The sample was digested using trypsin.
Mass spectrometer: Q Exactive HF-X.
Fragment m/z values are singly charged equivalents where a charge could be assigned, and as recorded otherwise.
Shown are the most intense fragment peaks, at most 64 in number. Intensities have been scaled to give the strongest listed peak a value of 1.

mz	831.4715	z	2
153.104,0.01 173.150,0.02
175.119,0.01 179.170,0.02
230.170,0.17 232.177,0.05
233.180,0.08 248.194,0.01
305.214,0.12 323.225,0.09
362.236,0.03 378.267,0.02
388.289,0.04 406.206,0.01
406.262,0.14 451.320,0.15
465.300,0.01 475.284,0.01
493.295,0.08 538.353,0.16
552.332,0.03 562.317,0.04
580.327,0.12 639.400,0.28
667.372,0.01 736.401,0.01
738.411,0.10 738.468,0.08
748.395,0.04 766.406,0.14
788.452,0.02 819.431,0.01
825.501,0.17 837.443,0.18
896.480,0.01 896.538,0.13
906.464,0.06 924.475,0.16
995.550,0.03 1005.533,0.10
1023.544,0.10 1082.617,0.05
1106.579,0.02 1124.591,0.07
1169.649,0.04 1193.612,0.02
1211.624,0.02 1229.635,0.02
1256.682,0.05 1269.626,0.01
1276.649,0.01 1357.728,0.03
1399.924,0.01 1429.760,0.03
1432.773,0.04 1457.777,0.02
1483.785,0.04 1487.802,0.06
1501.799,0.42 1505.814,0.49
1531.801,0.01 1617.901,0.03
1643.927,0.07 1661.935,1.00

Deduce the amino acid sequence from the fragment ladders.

For the precursor at m/z 831.4715 in charge state 2+, the neutral mass is 1660.928 Da.

y-ion ladder, read starting at the C-terminus, from H2O plus a proton (19.018):
y1 451.320: +432.302 = K(+304.21)
y2 538.353: +87.033 = S
y3 639.400: +101.047 = T
y4 738.468: +99.068 = V
y5 825.501: +87.033 = S
y6 896.538: +71.037 = A
y7 1082.617: +186.079 = W
y8 1169.649: +87.032 = S
y9 1256.682: +87.033 = S
Whole peptide (MH+) minus the last y ion: 405.25 = T with the terminal +304.21

b ions, from the N-terminus, starting at a proton (1.007):
b1 406.262: +405.255 = T with the terminal +304.21
b2 493.295: +87.033 = S
b3 580.327: +87.032 = S
b4 766.406: +186.079 = W
b5 837.443: +71.037 = A
b6 924.475: +87.032 = S
b7 1023.544: +99.069 = V
b8 1124.591: +101.047 = T
b9 1211.624: +87.033 = S
The gap from the last b ion to the whole peptide (MH+, less water) is 432.30, which corresponds to K(+304.21)

The peptide that matches is [+304.2071]-TSSWASVTSK[+304.2071], with a calculated mass of 1660.928 Da.

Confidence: near certain, 99%
Identified fragments: 305.214 tag ion, 378.267 a1, 406.262 b1, 451.320 y1, 465.300 a2, 475.284 b2-H2O, 493.295 b2, 538.353 y2, 552.332 a3, 562.317 b3-H2O, 580.327 b3, 639.400 y3, 738.411 a4, 738.468 y4, 748.395 b4-H2O, 766.406 b4, 819.431 b5-H2O, 825.501 y5, 837.443 b5, 896.480 a6, 896.538 y6, 906.464 b6-H2O, 924.475 b6, 995.550 a7, 1005.533 b7-H2O, 1023.544 b7, 1082.617 y7, 1106.579 b8-H2O, 1124.591 b8, 1169.649 y8, 1193.612 b9-H2O, 1211.624 b9, 1256.682 y9, 1661.935 parent